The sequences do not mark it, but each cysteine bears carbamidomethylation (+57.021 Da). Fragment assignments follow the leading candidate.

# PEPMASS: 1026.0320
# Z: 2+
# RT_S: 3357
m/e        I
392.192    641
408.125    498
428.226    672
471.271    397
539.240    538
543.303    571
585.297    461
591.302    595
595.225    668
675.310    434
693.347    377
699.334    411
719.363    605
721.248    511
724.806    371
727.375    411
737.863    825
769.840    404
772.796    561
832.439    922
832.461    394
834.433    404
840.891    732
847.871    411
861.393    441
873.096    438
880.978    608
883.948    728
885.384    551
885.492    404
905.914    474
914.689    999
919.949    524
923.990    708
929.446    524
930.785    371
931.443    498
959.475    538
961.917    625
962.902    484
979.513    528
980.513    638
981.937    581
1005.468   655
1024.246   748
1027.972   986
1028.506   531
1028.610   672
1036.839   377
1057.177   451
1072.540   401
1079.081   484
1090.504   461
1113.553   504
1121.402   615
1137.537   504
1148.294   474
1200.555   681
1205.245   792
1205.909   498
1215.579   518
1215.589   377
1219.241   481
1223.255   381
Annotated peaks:
591.302	y5
719.363	y6 +Q
832.439	y7 +I
979.513	y8 +F
959.475	b9
1072.540	b10 +I
923.990	y16-H2O++
585.297	b6-H2O
699.334	b7-H2O
980.513	y8 13C
Peptide: SVVETSNELIFIQSIDEK (confidence 90%)
Modifications: none
Chemical formula: C90H147N21O33
Precursor error: +1.2 ppm
Intensity explained: 17%
Backbone bonds with an ion: 5 of 17
Protein: histidine kinase (NEF87_004821, A0ABY6HYC7)
Location: 863-880
Neutral mass: 2050.049 Da

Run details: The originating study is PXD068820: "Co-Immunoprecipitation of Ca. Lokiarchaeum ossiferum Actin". The biological source of the sample is Candidatus Lokiarchaeum ossiferum. Protein cleavage by trypsin. Data were collected on timsTOF HT.